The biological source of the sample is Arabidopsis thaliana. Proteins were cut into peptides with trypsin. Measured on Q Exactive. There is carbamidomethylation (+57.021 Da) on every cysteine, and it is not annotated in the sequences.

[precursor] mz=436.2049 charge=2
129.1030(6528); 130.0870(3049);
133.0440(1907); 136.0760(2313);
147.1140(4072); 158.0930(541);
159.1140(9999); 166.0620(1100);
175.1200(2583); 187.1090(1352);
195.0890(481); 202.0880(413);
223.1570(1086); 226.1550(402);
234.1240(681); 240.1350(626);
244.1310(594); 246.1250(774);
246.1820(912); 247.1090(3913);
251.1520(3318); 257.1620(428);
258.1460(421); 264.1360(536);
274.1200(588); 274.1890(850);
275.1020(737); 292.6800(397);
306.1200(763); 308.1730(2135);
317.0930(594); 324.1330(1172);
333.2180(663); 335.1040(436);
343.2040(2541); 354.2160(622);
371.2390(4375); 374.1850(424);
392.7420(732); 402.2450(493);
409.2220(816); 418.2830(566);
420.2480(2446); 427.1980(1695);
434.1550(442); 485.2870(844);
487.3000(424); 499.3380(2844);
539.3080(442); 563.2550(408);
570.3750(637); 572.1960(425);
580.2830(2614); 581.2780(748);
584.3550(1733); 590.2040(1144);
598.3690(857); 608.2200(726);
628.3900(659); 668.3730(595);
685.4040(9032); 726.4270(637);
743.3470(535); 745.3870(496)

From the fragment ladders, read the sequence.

Precursor m/z 436.2049, charge 2+, neutral mass 870.395 Da.

The y ions, taken from the C-terminus, build up from water plus a proton (19.018):
y1 147.1140: +128.0962 = K
y2 246.1820: +99.0680 = V
y3 333.2180: +87.0360 = S
y4 420.2480: +87.0300 = S
y5 580.2830: +160.0350 = C(+57.02)
y6 743.3470: +163.0640 = Y
Intact peptide (MH+) less the final y ion: 128.06 = Q

With a calculated mass of 870.391 Da, QYCSSVK is the matched peptide.

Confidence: almost certain, 99%
Labelled peaks: 129.1030 (y1-H2O), 147.1140 (y1), 130.0870 (y1-NH3), 580.2830 (y5), 420.2480 (y4), 136.0760 (imm. Y), 133.0440 (imm. C(cam)), 427.1980 (precursor-H2O 2+), 246.1820 (y2), 275.1020 (b2-NH3), 608.2200 (b5-H2O), 333.2180 (y3), 317.0930 (CSS-H2O internal), 274.1200 (b2-H2O), 264.1360 (a2), 743.3470 (y6), 402.2450 (y4-H2O), 434.1550 (b3-H2O), 335.1040 (CSS internal), 563.2550 (y5-NH3)